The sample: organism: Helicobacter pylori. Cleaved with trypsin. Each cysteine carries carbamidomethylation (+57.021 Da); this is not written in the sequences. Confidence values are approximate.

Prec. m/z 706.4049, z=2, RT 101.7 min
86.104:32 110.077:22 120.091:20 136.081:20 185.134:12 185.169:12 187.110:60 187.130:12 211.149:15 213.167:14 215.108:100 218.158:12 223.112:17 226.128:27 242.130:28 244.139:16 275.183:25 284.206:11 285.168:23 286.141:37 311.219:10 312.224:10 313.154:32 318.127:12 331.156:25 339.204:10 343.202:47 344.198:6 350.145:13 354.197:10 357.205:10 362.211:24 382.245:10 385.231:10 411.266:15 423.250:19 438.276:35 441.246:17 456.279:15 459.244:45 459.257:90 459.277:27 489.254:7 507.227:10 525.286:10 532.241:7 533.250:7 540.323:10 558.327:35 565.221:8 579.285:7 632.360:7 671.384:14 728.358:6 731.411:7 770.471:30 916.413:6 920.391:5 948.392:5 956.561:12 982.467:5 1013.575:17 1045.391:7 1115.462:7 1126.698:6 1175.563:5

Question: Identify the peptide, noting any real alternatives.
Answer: DVAIGSVVLVPSGAK 0.99

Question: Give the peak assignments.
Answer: 218.158 (y2 +AK); 362.211 (y4 +SG); 459.257 (y5 +P); 558.327 (y6 +V); 671.384 (y7 +L); 770.471 (y8 +V); 956.561 (y10 +SV); 1013.575 (y11 +G); 1126.698 (y12 +I); 215.108 (b2 +DV); 286.141 (b3 +A); 344.198 (y4-18); 441.246 (y5-18); 540.323 (y6-18); 525.286 (b6-18); 187.110 (a2); 312.224 (VVL internal); 313.154 (PSGA internal); 343.202 (GSVV internal)

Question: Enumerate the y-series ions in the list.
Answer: y2, y4, y5, y6, y7, y8, y10, y11 and y12.

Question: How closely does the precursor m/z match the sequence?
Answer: -9.2 ppm, based on a calculated m/z of 706.4114.